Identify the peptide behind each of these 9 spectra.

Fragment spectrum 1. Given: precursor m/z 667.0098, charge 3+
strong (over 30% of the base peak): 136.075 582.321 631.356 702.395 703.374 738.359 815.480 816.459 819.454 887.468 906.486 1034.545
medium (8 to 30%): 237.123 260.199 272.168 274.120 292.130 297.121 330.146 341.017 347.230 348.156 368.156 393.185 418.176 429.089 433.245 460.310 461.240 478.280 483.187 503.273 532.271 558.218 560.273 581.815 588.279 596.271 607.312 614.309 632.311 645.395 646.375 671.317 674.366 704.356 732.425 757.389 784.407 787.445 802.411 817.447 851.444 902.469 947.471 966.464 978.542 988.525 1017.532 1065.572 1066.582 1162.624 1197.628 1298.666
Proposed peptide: LC[+57.0215]SGIGLTYQSSSNALSIK (99%)
Calculated monoisotopic mass: 1998.0092 Da
Measured neutral mass: 1998.008 Da
Interpreted peaks: immonium Y 136.075 | y2 260.199 | b2 274.120 | y3 347.230 | b4 418.176 | y4 460.310 | b6 588.279 | y6 645.395 | y7 732.425 | b8-H2O 784.407 | b8 802.411 | y8 819.454 | y9 906.486 | b9-H2O 947.471 | y10-NH3 1017.532 | y10 1034.545 | y11 1197.628 | y12 1298.666

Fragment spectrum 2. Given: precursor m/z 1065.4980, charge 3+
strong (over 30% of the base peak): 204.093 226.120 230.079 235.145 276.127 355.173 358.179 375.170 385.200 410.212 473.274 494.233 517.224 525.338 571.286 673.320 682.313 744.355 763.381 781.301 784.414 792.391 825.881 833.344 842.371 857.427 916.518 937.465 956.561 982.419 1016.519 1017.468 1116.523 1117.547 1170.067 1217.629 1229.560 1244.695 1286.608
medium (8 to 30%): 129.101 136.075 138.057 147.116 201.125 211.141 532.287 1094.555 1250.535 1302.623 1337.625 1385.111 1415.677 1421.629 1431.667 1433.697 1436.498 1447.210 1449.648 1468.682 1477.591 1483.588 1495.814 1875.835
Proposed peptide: KLHEGGLSDYEGYSLENWVC[+57.0215]LAYFESK (90%)
Calculated monoisotopic mass: 3193.4703 Da
Species: Sus scrofa
Measured neutral mass: 3193.472 Da
Interpreted peaks: y1-H2O 129.101 | immonium Y 136.075 | y5 673.320 | y6 744.355 | y7 857.427 | b9 937.465 | y8 1017.468 | y9 1116.523 | b11 1229.560 | b12 1286.608 | y10 1302.623 | b13-H2O 1431.667 | b13 1449.648 | b17-NH3 1875.835

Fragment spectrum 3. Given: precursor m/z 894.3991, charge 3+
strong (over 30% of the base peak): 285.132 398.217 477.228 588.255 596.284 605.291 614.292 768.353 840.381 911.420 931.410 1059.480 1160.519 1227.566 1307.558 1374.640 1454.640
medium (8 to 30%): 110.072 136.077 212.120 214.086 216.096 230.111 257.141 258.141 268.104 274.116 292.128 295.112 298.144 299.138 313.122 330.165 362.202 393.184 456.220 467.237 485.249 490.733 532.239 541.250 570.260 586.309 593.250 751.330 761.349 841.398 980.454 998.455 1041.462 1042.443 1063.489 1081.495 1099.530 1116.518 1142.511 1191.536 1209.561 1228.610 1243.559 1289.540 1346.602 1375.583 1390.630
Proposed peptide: FHLSEPEASTQFM[+15.9949]TQYYQDSQK (99%)
Calculated monoisotopic mass: 2680.1751 Da
Measured neutral mass: 2680.175 Da
Interpreted peaks: immonium H 110.072 | immonium Y 136.077 | internal-SQ 216.096 | y4-H2O^2 230.111 | a2 257.141 | y2-NH3 258.141 | b2 285.132 | internal-QY 292.128 | internal-FM[+15.9949] 295.112 | internal-LSE 330.165 | y3 362.202 | b3 398.217 | b8^2 456.220 | b4-H2O 467.237 | y4 477.228 | b4 485.249 | b9-H2O^2 490.733 | b10-H2O^2 541.250 | y5-NH3 588.255 | b5-H2O 596.284 | y5 605.291 | b5 614.292 | y6-NH3 751.330 | b13^2 761.349 | y6 768.353 | b7 840.381 | b8 911.420 | y7 931.410 | b9-H2O 980.454 | b9 998.455 | y8-H2O 1041.462 | y8-NH3 1042.443 | y8 1059.480 | b10-H2O 1081.495 | y19^2 1142.511 | y9 1160.519 | b11-H2O 1209.561 | b11 1227.566 | y10-CH4SO 1243.559 | y10-H2O 1289.540 | y10 1307.558 | b12 1374.640 | y11-CH4SO 1390.630 | y11 1454.640

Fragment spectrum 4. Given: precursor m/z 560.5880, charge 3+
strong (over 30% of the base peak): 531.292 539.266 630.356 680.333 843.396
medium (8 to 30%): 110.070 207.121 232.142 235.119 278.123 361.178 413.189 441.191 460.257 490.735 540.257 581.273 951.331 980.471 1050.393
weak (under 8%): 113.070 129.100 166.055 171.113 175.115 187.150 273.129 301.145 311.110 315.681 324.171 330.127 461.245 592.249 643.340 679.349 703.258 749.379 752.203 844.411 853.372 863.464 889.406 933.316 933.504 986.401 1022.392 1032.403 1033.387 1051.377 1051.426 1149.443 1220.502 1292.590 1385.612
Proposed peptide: VTM[+15.9949]EDEDDVVAVADR (90%)
Calculated monoisotopic mass: 1678.7356 Da
Measured neutral mass: 1678.742 Da
Interpreted peaks: y6^2 315.681 | internal-DDV 330.127 | y3 361.178 | y4 460.257 | y5 531.292 | y6 630.356 | b6-H2O 703.258 | b8-H2O 933.316 | b8 951.331 | b9-CH4SO 986.401 | a9 1022.392 | b9-H2O 1032.403 | b9 1050.393 | b10 1149.443 | b11 1220.502

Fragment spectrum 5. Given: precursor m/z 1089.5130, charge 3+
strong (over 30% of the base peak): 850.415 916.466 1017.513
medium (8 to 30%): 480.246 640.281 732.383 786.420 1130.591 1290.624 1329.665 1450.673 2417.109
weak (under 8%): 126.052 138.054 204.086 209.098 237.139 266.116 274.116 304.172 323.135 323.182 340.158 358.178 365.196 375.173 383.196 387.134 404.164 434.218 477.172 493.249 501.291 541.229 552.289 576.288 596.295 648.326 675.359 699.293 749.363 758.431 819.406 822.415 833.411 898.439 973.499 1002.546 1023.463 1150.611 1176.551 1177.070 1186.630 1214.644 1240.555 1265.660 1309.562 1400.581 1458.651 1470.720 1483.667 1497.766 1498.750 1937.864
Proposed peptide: VHQQM[+15.9949]PLPPGLDPAAM[+15.9949]TC[+57.0215]C[+57.0215]LTPSGQLC[+57.0215]VR (99%)
Calculated monoisotopic mass: 3265.5175 Da
Species: Sus scrofa
Measured neutral mass: 3265.517 Da
Interpreted peaks: y3-NH3^2 209.098 | b2 237.139 | y6-NH3^2 358.178 | b3 365.196 | internal-PGLD 383.196 | y3 434.218 | internal-PPGLD 480.246 | b4 493.249 | b5-CH4SO 576.288 | b5 640.281 | y5 675.359 | y6 732.383 | b7-CH4SO 786.420 | y7 819.406 | b7-NH3 833.411 | b7 850.415 | y8-H2O 898.439 | y8 916.466 | y9 1017.513 | y10 1130.591 | b11 1214.644 | b12-CH4SO 1265.660 | y11 1290.624 | b12 1329.665 | y12 1450.673 | b14 1497.766 | y17 1937.864 | y22 2417.109

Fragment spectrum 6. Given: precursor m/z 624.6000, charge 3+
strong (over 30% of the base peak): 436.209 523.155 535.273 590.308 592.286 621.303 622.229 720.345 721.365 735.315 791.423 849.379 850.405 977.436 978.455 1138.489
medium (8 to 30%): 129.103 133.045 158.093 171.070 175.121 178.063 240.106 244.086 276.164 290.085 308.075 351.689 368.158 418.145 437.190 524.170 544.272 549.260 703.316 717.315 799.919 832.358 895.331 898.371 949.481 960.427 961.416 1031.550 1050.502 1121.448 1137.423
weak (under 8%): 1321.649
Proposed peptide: M[+15.9949]C[+57.0215]SQVLC[+57.0215]QEQGVC[+57.0215]TR (99%)
Calculated monoisotopic mass: 1870.7794 Da
Species: Sus scrofa
Measured neutral mass: 1870.778 Da
Interpreted peaks: y1-NH3 158.093 | y1 175.121 | y2 276.164 | b2 308.075 | b4 523.155 | y4 535.273 | y5 592.286 | b5 622.229 | y6-NH3 703.316 | b6-H2O 717.315 | y6 720.345 | b6 735.315 | y7-NH3 832.358 | y7 849.379 | b7 895.331 | y8-NH3 960.427 | y8 977.436

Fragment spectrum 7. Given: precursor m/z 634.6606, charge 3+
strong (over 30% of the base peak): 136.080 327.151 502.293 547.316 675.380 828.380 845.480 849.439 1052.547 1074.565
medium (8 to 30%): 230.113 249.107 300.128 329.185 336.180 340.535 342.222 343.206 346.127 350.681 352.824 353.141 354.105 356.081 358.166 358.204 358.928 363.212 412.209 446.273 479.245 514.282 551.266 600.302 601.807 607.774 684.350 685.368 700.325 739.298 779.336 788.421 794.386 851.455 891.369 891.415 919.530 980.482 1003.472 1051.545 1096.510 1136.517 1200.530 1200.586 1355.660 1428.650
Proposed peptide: GGGEQASLQTQGLQTASLR (90%)
Calculated monoisotopic mass: 1900.9603 Da
Species: Sus scrofa
Measured neutral mass: 1900.960 Da
Interpreted peaks: y6-H2O^2 329.185 | y3-NH3 358.204 | y4 446.273 | y5 547.316 | y6 675.380 | b8 700.325 | b9 828.380 | y8 845.480 | b12-H2O 1096.510 | b14 1355.660

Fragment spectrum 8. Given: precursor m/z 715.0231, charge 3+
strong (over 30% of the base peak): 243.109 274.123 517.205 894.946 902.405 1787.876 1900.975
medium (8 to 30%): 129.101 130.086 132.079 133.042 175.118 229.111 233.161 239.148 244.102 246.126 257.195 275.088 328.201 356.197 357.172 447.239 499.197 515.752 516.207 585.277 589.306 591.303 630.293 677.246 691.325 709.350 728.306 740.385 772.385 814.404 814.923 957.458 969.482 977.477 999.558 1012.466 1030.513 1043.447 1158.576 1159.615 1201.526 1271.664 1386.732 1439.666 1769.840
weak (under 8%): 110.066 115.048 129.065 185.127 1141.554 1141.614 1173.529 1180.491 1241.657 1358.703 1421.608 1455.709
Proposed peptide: GGQIC[+57.0215]LQDIKKPDQDNWK (90%)
Calculated monoisotopic mass: 2142.0528 Da
Measured neutral mass: 2142.047 Da
Interpreted peaks: b2 115.048 | y1-H2O 129.101 | y1-NH3 130.086 | immonium C(cam) 133.042 | b3 243.109 | internal-IC[+57.0215]-CO 246.126 | internal-IC[+57.0215] 274.123 | a4 328.201 | b4 356.197 | y3 447.239 | b5-NH3 499.197 | y8^2 515.752 | precursor-NH3^3 709.350 | y7 902.405 | y8-H2O 1012.466 | y8 1030.513 | y9-NH3 1141.554 | y9 1158.576 | b11 1241.657 | y10 1271.664 | y14-H2O 1769.840 | y14 1787.876 | y15 1900.975

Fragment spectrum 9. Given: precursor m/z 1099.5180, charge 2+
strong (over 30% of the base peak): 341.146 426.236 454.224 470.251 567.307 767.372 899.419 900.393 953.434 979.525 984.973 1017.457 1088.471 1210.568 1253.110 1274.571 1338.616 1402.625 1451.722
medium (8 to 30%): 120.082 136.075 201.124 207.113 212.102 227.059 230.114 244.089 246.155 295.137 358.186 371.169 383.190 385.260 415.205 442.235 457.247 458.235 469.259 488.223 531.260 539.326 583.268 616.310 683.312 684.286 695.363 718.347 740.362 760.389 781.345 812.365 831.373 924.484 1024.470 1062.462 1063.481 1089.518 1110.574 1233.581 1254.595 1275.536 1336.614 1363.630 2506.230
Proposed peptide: TQPQDLIQWAADYFGAM[+15.9949]AR (90%)
Calculated monoisotopic mass: 2197.0262 Da
Species: Sus scrofa
Measured neutral mass: 2197.021 Da
Interpreted peaks: immonium F 120.082 | immonium Y 136.075 | b2-H2O 212.102 | b2 230.114 | y2 246.155 | internal-PQD 341.146 | y7 831.373 | b8 924.484 | y17^2 984.973 | y9 1017.457 | y10 1088.471 | b9 1110.574 | y11-CH4SO 1210.568 | y11 1274.571 | y12 1402.625 | y13-CH4SO 1451.722

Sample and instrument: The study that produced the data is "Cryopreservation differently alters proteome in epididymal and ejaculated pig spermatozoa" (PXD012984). The analysed material came from Sus scrofa domesticus. The study compares the proteome of fresh and frozen-thawed boar spermatozoa taken from the cauda epididymis and from the ejaculate of the same boars, which differ in how well they survive freezing. Four sperm sources (fresh and frozen-thawed, epididymal and ejaculated) were quantified by SWATH with three technical replicates each. Sperm pellets extracted in urea/thiourea/CHAPS buffer, cleaned by 1D SDS-PAGE, in-gel trypsin digestion; nanoLC C18 180 min gradient on TripleTOF 5600, data-dependent acquisition for the spectral library and SWATH for quantification. Experimental condition: material: spermatozoa. Protease for the digest: trypsin. Note that the instrument was TripleTOF 5600.